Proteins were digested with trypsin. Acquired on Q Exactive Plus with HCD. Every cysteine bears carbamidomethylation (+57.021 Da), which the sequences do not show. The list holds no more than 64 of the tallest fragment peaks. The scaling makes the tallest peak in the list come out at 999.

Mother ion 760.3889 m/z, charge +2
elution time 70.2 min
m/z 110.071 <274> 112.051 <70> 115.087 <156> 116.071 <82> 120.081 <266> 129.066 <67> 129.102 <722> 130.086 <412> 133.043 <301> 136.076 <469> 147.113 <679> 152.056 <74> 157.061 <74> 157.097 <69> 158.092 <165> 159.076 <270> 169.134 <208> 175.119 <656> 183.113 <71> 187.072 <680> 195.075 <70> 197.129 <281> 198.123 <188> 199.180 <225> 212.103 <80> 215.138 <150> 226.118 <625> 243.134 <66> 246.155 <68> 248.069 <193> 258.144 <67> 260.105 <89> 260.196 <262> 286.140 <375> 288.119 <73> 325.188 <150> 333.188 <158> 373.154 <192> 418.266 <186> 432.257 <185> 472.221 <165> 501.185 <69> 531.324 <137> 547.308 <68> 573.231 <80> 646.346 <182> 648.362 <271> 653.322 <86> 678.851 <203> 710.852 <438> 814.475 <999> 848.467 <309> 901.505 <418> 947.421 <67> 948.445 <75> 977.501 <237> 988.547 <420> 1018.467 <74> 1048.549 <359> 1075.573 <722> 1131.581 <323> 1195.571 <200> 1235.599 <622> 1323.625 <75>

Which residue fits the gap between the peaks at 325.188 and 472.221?
Observed difference: 147.033. Matching residue: methionine (M) with oxidation. Residue mass: 147.035.

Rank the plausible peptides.
VPQM[Oxidation]AESITEGTLK 99%

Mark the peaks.
y1-H2O+ = 129.102, y1-NH3+ = 130.086, y1+ = 147.113, a2+ = 169.134, b2+ = 197.129, y2+ = 260.196, int(AES) = 288.119, b3+ = 325.188, int(PQM[Oxidation]) = 373.154, y4+ = 418.266, b4+ = 472.221, y5+ = 547.308, int(PQM[Oxidation]AE) = 573.231, y6+ = 648.362, y12-H2O++ = 653.322, y13-CH4SO++ = 678.851, y13++ = 710.852, y8+ = 848.467, y9+ = 977.501, y10+ = 1048.549, y11-CH4SO+ = 1131.581, y11+ = 1195.571, y12+ = 1323.625
Further peaks fit a co-eluting peptide: DAVCSSSPSVVVSAR (2+), giving y1+ = 175.119, b2+ = 187.072, y2+ = 246.155, b3+ = 286.140, y3+ = 333.188, y4+ = 432.257, y5+ = 531.324, y8+ = 814.475, y9+ = 901.505, y10+ = 988.547, y11+ = 1075.573, y12+ = 1235.599